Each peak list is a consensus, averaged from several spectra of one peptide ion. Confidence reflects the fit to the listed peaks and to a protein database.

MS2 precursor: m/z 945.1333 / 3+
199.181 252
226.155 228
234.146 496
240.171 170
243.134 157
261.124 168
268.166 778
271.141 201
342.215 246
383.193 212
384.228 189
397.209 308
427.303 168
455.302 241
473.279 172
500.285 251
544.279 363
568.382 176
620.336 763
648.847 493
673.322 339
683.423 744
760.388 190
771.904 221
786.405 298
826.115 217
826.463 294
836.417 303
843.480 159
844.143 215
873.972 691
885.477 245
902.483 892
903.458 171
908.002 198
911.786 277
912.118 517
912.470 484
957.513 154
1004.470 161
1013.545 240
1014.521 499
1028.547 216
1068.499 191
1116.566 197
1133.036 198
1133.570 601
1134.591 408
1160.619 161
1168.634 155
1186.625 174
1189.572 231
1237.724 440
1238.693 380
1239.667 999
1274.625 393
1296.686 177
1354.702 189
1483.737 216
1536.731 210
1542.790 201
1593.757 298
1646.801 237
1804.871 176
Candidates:
1. (cm)-VKGLIEEMASAYEDPKEVIEFYSK, 99%
Modified residues: carboxymethylation on the N-terminus
Calculated mass: 2832.3779 Da
Backbone bonds with an ion: 16 of 23
From protein: Trigger factor (tig, P0A850)
Residues: 367-390
Order not fixed by the main ion series: V1-K2, G3-L4, I5-E6, E7-A9, P15-K16, S23-K24
Fragment matches:
199.181 252 unassigned
226.155 228 unassigned
234.146 496 y2
240.171 170 unassigned
243.134 157 unassigned
261.124 168 unassigned
268.166 778 b2-H2O
271.141 201 unassigned
342.215 246 unassigned
383.193 212 unassigned
384.228 189 unassigned
397.209 308 y3
427.303 168 unassigned
455.302 241 unassigned
473.279 172 unassigned
500.285 251 unassigned
544.279 363 y4
568.382 176 unassigned
620.336 763 y10^2
648.847 493 unassigned
673.322 339 y5
683.423 744 unassigned
760.388 190 unassigned
771.904 221 unassigned
786.405 298 y6
826.115 217 unassigned
826.463 294 unassigned
836.417 303 unassigned
843.480 159 unassigned
844.143 215 unassigned
873.972 691 unassigned
885.477 245 y7
902.483 892 unassigned
903.458 171 unassigned
908.002 198 unassigned
911.786 277 unassigned
912.118 517 unassigned
912.470 484 unassigned
957.513 154 unassigned
1004.470 161 unassigned
1013.545 240 unassigned
1014.521 499 y8
1028.547 216 unassigned
1068.499 191 y18^2
1116.566 197 b10
1133.036 198 unassigned
1133.570 601 unassigned
1134.591 408 unassigned
1160.619 161 unassigned
1168.634 155 unassigned
1186.625 174 unassigned
1189.572 231 y20^2
1237.724 440 unassigned
1238.693 380 unassigned
1239.667 999 y10
1274.625 393 y22^2
1296.686 177 unassigned
1354.702 189 y11
1483.737 216 y12
1536.731 210 unassigned
1542.790 201 unassigned
1593.757 298 unassigned
1646.801 237 y13
1804.871 176 y15

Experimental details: In terms of species, the sample is from Escherichia coli. The spectra were recorded with HCD fragmentation.